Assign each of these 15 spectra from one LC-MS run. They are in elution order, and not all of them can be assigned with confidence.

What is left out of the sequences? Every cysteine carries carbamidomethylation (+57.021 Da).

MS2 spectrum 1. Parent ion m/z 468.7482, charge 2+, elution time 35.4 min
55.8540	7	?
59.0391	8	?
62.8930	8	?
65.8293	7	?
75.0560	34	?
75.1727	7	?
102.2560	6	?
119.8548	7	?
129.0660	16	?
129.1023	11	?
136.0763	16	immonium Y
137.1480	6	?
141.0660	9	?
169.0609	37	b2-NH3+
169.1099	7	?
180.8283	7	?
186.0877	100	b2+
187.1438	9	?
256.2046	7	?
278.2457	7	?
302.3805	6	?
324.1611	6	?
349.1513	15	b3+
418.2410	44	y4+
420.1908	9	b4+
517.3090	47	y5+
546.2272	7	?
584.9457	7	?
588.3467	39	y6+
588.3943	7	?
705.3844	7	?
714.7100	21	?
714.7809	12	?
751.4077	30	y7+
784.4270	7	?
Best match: GQYAVSVGR
Posterior probability: 0.99
Bond coverage: 4 of 8
Organism: Cryptococcus neoformans

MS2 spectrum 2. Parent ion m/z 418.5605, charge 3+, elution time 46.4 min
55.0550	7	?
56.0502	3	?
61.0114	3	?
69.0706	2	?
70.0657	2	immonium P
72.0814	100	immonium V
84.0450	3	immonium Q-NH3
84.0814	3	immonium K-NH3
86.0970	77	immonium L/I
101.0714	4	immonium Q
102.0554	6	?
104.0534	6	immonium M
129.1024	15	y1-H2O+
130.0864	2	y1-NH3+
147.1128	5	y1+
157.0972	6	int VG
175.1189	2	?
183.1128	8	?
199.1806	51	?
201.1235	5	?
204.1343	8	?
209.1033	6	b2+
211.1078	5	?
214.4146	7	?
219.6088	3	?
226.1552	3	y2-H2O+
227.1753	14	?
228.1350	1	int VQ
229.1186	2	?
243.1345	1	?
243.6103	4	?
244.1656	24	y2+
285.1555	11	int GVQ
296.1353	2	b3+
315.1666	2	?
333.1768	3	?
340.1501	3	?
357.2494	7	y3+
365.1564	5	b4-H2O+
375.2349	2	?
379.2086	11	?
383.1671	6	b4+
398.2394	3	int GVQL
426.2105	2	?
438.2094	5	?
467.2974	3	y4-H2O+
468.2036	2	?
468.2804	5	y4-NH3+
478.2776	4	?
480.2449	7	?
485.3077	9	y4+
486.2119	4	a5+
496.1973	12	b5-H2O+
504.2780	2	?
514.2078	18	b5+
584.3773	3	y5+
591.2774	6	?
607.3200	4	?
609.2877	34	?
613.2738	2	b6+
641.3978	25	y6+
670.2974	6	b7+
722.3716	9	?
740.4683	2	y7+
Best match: AHSSMVGVQLPK
Posterior probability: 0.99
Bond coverage: 10 of 11
Organism: Cryptococcus neoformans
Another precursor seems to contribute: IIEFEGK (2+), giving y2+ 204.1343, b2+ 227.1753, y3+ 333.1768, y4+ 480.2449, y5+ 609.2877, y6+ 722.3716

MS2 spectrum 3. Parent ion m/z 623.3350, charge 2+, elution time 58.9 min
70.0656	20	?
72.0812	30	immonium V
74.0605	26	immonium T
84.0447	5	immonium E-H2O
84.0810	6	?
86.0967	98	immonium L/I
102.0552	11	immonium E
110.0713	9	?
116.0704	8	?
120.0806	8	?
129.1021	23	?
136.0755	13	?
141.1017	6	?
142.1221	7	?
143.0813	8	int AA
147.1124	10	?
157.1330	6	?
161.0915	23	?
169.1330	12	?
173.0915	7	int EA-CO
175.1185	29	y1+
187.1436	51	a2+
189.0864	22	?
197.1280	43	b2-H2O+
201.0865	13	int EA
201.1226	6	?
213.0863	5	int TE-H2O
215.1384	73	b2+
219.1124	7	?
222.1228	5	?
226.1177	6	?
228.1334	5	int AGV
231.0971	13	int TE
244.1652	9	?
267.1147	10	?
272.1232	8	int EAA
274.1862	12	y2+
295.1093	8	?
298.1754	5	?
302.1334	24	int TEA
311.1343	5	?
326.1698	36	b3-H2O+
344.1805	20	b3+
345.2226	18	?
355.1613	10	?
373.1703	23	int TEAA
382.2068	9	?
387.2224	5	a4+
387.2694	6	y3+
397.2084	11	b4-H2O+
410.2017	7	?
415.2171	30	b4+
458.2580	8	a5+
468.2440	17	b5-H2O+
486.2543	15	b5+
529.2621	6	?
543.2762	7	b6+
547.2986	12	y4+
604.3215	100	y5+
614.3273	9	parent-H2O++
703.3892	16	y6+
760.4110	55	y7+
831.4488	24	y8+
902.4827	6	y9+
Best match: LTEAAGVGCIVR
Posterior probability: 0.99
Bond coverage: 10 of 11
Organism: Cryptococcus neoformans

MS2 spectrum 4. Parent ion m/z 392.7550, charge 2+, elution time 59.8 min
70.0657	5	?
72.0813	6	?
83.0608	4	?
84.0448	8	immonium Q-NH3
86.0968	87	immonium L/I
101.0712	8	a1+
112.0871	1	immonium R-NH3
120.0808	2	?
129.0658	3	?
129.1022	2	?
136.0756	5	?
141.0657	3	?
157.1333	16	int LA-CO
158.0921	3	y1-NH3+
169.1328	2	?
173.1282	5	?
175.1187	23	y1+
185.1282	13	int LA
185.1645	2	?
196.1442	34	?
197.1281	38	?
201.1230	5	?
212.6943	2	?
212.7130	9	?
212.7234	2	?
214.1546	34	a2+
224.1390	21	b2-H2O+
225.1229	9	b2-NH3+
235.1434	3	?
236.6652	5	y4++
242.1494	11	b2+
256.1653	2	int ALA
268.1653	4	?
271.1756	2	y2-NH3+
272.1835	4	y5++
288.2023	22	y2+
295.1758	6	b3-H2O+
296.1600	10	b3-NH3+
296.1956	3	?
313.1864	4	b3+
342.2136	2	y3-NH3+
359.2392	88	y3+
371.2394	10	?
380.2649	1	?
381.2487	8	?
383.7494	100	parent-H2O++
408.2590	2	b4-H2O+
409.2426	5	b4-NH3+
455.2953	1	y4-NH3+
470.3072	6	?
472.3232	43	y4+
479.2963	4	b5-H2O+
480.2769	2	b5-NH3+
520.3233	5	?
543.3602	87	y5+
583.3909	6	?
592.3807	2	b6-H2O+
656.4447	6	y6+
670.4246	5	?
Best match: QLALALR
Posterior probability: 0.99
Bond coverage: 6 of 6
Organism: Cryptococcus neoformans
Another precursor seems to contribute: LSIVPVR (2+), giving b2+ 201.1230, y3+ 371.2394, y4+ 470.3072, y5+ 583.3909, y6+ 670.4246

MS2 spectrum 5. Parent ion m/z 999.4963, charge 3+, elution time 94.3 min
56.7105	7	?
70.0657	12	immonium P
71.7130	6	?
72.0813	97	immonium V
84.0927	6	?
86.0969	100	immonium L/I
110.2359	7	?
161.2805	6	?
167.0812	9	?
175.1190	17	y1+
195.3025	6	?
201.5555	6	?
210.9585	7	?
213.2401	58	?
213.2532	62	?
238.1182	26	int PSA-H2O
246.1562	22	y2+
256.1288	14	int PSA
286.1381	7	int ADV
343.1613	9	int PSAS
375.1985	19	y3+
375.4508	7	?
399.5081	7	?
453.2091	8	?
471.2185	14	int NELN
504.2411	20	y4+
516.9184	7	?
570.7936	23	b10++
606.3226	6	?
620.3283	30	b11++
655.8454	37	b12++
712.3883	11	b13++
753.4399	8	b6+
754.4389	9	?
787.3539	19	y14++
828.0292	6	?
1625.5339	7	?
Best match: RPWTLVSNADVALPSASQNELNEEEAR
Posterior probability: 0.90
Bond coverage: 9 of 26
Organism: Cryptococcus neoformans

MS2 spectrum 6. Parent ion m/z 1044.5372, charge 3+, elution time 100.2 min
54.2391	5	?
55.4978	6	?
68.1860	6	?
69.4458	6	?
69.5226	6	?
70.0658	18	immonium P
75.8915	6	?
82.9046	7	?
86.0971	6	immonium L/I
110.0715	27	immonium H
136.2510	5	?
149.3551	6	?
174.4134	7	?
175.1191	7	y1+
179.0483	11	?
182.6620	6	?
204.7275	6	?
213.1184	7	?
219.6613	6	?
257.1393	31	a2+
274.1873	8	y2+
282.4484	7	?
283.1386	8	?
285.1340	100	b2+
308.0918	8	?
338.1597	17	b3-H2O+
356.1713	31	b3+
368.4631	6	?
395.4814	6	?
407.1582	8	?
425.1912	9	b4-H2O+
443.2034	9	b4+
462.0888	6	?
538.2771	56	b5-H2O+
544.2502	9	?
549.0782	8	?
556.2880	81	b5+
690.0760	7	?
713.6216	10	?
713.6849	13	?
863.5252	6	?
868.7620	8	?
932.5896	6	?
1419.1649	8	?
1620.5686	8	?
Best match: HFASLPVSSNPIPLGGQSHTPAEFIGSEVR
Posterior probability: 0.60
Competing matches: none of these (0.40)

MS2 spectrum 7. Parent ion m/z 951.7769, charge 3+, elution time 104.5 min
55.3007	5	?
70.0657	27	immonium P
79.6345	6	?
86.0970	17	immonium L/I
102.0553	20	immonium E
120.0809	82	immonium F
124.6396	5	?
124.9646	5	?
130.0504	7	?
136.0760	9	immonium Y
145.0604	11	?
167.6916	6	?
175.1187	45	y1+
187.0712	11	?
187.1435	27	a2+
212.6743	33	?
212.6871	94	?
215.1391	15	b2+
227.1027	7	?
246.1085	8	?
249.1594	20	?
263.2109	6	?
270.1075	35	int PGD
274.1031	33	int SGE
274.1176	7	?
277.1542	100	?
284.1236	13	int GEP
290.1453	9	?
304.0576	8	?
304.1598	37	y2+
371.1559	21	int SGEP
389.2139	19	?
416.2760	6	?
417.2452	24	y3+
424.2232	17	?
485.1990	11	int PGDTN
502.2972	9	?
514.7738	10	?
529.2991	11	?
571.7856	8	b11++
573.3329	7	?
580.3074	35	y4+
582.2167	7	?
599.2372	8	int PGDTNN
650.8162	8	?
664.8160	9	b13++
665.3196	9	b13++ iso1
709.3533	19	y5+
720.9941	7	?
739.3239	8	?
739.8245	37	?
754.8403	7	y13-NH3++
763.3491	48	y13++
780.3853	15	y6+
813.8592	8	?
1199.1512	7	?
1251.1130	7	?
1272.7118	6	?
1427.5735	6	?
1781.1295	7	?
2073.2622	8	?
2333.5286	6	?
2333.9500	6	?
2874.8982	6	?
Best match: TLGPHLAM(+15.99)AFSGEPGDTNNFAEYIER
Posterior probability: 0.90
Bond coverage: 9 of 25
Organism: Cryptococcus neoformans
Another precursor seems to contribute: LYFPADCSQMDAIVDR (2+), giving b2+ 277.1542, y2+ 290.1453, y3+ 389.2139, b3+ 424.2232, y4+ 502.2972, y5+ 573.3329

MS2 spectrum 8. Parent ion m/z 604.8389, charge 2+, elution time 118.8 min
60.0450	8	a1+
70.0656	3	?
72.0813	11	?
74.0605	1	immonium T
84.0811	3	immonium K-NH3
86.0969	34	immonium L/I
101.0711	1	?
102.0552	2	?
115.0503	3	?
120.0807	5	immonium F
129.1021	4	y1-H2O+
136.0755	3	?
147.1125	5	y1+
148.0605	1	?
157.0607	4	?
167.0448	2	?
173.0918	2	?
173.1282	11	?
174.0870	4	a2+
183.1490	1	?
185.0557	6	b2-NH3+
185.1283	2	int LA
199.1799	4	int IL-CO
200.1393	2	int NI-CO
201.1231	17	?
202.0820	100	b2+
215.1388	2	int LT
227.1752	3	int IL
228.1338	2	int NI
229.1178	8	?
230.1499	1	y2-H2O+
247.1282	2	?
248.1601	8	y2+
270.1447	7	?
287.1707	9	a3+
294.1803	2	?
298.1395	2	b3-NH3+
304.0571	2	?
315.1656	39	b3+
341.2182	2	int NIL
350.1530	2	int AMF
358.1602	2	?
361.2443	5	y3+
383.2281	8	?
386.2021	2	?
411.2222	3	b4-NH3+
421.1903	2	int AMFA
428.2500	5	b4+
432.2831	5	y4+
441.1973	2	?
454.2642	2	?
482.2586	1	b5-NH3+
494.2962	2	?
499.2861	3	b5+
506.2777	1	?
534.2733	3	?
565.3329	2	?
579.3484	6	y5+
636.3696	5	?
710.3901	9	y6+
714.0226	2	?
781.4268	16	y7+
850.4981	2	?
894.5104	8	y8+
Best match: SNILAMFALTK
Posterior probability: 0.99
Bond coverage: 9 of 10
Organism: Cryptococcus neoformans

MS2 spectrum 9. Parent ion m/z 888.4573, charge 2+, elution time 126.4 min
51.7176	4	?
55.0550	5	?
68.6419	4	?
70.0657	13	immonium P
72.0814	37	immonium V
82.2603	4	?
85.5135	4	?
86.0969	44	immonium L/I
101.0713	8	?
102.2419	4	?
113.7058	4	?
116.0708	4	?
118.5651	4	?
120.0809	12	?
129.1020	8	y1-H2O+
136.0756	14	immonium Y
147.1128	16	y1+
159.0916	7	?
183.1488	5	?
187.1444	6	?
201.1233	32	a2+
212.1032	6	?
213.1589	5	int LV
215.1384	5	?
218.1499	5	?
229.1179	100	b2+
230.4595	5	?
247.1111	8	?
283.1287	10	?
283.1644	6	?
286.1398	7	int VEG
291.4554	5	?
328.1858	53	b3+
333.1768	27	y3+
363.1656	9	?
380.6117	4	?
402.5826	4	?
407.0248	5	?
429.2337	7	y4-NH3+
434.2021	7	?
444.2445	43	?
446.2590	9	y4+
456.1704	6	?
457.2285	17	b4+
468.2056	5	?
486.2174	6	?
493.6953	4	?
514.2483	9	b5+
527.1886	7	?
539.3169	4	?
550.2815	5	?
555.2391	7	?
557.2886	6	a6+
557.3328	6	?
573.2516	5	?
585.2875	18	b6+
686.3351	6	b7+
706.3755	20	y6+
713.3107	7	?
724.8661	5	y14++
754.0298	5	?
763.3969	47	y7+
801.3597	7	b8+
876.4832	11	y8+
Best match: DLVEGATDVLGPYLGEK
Posterior probability: 0.99
Bond coverage: 13 of 16
Organism: Cryptococcus neoformans

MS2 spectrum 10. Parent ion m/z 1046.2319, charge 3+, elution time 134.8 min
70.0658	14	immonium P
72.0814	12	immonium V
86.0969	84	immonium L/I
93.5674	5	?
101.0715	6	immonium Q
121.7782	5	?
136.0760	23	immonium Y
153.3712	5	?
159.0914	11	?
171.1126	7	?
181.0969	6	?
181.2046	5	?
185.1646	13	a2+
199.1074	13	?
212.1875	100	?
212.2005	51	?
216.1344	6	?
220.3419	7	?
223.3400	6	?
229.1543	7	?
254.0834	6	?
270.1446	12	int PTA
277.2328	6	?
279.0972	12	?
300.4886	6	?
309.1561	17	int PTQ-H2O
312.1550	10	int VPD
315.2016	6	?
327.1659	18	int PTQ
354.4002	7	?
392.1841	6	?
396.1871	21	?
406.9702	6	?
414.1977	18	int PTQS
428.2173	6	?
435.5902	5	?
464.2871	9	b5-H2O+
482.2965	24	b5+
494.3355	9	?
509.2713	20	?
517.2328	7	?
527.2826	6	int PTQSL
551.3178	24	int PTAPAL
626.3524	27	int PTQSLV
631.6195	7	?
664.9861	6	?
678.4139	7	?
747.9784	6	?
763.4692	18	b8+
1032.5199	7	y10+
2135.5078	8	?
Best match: LVPTAPALPQGYASIPTQSLVPDVLSDASTK
Posterior probability: 0.60
Competing matches: none of these (0.40)

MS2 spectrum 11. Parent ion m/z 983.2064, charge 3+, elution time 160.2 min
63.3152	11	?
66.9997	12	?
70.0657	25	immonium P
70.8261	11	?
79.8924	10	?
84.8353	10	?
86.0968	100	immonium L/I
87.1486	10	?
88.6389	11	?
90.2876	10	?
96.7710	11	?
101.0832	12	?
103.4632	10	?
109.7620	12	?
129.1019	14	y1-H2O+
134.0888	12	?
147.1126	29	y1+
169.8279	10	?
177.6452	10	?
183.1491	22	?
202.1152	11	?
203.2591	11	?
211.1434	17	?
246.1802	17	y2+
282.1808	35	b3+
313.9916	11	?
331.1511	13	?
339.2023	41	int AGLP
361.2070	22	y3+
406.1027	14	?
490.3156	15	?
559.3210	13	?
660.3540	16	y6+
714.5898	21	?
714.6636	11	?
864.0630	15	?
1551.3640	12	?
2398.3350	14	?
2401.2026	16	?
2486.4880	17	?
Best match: APITTDLVDAAGLPLAGLTANQALDALDVK
Posterior probability: 0.60
Competing matches: none of these (0.40)

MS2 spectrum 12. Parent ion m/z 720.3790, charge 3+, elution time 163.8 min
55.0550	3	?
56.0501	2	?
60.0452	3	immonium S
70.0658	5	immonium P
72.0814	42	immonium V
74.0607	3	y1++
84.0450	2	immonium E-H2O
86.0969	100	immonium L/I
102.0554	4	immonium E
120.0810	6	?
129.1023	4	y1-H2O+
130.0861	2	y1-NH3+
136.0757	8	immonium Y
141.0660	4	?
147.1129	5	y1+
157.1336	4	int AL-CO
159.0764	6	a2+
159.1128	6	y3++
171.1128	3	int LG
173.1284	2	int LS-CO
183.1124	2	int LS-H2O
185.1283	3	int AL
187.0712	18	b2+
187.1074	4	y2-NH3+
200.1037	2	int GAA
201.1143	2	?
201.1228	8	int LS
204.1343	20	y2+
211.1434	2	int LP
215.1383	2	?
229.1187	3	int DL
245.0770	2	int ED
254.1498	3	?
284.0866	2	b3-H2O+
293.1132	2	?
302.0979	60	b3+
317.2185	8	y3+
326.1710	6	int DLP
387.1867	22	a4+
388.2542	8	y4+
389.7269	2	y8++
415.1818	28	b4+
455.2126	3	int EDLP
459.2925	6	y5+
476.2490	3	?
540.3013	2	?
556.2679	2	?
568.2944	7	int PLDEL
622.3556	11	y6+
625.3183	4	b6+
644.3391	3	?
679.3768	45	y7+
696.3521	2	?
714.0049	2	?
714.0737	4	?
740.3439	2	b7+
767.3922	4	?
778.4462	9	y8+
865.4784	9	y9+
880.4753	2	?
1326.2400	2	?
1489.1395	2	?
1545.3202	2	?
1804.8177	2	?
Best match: GEDLPLDELGAALSVGYAALGK
Posterior probability: 0.99
Bond coverage: 14 of 21
Organism: Cryptococcus neoformans

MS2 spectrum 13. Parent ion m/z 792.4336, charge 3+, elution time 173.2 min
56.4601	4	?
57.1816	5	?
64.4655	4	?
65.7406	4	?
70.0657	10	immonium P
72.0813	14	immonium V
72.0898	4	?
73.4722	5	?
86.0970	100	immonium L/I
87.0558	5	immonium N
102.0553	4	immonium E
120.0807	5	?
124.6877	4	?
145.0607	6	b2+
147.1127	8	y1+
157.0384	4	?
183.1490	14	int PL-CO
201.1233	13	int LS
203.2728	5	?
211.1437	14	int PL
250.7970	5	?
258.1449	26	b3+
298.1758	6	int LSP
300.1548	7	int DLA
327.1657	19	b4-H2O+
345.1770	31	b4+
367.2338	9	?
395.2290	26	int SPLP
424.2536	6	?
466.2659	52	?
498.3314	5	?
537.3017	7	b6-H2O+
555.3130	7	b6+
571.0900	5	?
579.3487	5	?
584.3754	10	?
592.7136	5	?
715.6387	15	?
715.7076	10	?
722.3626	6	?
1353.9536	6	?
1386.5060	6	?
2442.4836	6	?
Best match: SGLSPLPSNSAELVDLAVHVIEK
Posterior probability: 0.60
Competing matches: none of these (0.40)

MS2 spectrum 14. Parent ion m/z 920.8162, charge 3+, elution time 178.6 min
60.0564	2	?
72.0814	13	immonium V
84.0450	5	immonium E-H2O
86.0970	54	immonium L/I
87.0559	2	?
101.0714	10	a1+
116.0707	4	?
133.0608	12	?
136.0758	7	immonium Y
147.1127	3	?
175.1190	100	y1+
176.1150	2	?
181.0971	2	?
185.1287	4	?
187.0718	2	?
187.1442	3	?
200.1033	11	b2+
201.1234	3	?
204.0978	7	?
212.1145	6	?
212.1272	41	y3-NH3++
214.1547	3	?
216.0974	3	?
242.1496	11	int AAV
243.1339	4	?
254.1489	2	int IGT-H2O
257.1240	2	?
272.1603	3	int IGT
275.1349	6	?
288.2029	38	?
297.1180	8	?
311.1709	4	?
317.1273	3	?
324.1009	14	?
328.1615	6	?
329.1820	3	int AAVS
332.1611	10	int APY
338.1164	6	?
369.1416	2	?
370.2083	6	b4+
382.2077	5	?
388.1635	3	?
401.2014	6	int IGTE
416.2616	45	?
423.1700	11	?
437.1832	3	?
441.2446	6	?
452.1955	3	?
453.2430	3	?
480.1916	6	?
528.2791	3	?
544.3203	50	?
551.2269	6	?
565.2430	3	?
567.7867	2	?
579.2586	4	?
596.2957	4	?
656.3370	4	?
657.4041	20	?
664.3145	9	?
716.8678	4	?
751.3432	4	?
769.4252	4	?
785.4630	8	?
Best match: QAAVSLVQDYIGTEPTSTKAPYKHR
Posterior probability: 0.60
Competing matches: none of these (0.40)

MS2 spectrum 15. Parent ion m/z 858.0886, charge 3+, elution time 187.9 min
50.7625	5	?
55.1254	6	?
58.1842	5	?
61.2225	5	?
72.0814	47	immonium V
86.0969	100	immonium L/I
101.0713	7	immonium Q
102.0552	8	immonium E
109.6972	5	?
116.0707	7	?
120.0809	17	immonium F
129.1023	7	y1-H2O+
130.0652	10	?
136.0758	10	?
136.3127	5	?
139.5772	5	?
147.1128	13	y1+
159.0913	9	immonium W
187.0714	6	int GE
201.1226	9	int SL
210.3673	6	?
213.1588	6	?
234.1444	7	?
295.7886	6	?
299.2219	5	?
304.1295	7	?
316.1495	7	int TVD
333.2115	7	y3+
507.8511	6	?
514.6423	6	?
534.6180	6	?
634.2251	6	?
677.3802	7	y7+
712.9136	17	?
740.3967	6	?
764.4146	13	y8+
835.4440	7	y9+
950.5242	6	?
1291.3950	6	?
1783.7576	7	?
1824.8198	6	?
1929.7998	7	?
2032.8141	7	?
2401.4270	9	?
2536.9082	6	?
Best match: DFGEQSGTSLTWTVDIASGTSVSVK
Posterior probability: 0.60
Competing matches: none of these (0.40)

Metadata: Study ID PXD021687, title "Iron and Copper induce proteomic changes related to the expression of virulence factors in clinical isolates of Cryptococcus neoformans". Taxonomy: Cryptococcus neoformans VNI. Sample details: strain: clinical isolate 2807 (VNI); material: cytoplasmic protein extract of yeast cells; medium: minimal medium. The peptides come from proteins digested with trypsin. MS instrument: Q Exactive HF.